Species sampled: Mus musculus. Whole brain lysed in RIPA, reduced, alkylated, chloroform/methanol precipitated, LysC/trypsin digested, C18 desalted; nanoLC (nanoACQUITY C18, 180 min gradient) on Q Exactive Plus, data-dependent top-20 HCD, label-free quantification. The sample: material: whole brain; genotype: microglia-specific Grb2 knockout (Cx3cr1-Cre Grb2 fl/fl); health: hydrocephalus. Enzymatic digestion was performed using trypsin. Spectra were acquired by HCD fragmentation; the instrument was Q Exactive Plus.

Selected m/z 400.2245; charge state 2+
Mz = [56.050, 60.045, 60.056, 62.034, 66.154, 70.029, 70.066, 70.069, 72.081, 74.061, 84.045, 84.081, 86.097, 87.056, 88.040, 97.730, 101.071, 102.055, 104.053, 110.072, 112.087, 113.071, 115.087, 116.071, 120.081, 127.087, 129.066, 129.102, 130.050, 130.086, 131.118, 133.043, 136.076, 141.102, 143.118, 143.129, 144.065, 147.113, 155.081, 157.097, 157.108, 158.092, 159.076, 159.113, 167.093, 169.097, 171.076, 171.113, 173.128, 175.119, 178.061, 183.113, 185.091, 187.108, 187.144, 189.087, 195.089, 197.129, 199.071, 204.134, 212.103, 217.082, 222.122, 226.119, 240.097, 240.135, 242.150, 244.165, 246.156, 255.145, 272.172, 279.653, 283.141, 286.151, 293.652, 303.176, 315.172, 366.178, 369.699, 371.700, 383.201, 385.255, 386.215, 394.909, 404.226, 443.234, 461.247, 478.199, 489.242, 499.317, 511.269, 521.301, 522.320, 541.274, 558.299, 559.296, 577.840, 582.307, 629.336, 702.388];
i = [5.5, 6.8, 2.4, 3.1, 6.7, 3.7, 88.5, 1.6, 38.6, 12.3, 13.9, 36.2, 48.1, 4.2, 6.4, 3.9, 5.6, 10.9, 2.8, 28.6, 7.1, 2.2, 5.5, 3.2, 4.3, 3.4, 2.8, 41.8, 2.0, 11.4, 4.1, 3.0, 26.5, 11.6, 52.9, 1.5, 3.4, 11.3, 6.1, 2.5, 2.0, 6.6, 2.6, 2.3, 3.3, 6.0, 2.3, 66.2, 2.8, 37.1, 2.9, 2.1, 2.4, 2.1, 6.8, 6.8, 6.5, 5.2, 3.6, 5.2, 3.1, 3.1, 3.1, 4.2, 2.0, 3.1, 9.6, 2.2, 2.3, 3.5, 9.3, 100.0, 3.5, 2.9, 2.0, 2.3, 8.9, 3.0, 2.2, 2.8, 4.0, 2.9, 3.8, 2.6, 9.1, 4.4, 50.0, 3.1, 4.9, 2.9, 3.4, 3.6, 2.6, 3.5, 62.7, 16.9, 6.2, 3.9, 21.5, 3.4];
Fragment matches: 175.119 [y_1 +R]; 246.156 [y_2 +A]; 303.176 [y_3 +G]; 404.226 [y_4 +T]; 461.247 [y_5 +G]; 558.299 [y_6 +P]; 279.653 [y_6++]; 629.336 [y_7 +A]; 315.172 [y_7++]; 171.113 [b_2 +GL]; 242.150 [b_3 +A]; 157.108 [y_1-H2O]; 158.092 [y_1-NH3]; 286.151 [y_3-NH3]; 386.215 [y_4-H2O]; 443.234 [y_5-H2O]; 222.122 [y_5-H2O++]; 541.274 [y_6-NH3]; 143.118 [a_2]; 101.071 [internal GA-CO]; 127.087 [internal PG-CO]; 129.066 [internal GA]; 141.102 [internal AP-CO]; 155.081 [internal PG]; 159.076 [internal GT]; 169.097 [internal AP]; 226.119 [internal APG]; 70.066 [imm(P)]; 74.061 [imm(T)]; 86.097 [imm(L/I)]; 112.087 [imm(R-NH3)]
Best match: GLAPGTGAR - strong, 90%; else AVAPGGATR - very weak, 5%
PTMs: none
Molecular formula: C33H58N12O11
Mass error: -0.4 ppm
Bond coverage: 7 of 8
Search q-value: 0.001
Taxon: Mus musculus
Precursor neutral mass: 798.434 Da
Order taken from the database: G1-L2